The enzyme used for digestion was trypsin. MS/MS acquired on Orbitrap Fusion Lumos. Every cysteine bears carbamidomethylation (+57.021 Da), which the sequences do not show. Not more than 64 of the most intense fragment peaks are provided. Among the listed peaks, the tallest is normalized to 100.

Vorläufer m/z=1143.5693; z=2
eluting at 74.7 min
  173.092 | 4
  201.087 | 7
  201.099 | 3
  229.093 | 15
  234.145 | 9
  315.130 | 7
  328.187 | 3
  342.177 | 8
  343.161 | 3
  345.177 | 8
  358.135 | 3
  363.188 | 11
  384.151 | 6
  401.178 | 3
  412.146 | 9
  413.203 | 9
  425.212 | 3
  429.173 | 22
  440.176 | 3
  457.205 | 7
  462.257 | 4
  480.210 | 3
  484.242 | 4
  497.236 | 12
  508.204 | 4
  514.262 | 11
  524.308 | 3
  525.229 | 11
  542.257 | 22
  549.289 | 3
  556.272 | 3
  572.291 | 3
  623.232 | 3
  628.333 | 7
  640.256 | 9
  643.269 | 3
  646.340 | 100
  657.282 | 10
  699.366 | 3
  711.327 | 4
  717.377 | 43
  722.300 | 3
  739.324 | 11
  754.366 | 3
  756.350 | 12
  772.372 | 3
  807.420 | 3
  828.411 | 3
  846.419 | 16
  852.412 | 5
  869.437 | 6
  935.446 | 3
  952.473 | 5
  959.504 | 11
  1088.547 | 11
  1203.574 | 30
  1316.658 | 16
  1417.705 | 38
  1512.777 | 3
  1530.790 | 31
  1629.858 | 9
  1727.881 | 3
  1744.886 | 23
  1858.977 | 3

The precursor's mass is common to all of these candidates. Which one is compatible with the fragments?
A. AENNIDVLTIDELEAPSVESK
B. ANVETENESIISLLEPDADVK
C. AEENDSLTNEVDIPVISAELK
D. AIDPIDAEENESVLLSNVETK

Selected: A, AENNIDVLTIDELEAPSVESK.

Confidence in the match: 0.99
Ion assignments:
173.092 a2+
201.087 b2+
201.099 int. NN-CO
229.093 int. NN
234.145 y2+
315.130 b3+
328.187 int. IDV
342.177 int. NNI
343.161 int. NID
345.177 y3-H2O+
358.135 int. ENN
363.188 y3+
401.178 a4+
412.146 b4-NH3+
413.203 int. PSVE
429.173 b4+
457.205 int. NNID
462.257 y4+
514.262 a5+
525.229 b5-NH3+
542.257 b5+
549.289 y5+
628.333 y6-H2O+
640.256 b6-NH3+
646.340 y6+
657.282 b6+
699.366 y7-H2O+
717.377 y7+
739.324 b7-NH3+
756.350 b7+
828.411 y8-H2O+
846.419 y8+
852.412 b8-NH3+
869.437 b8+
952.473 b9-H2O+
959.504 y9+
1088.547 y10+
1203.574 y11+
1316.658 y12+
1417.705 y13+
1512.777 y14-H2O+
1530.790 y14+
1629.858 y15+
1744.886 y16+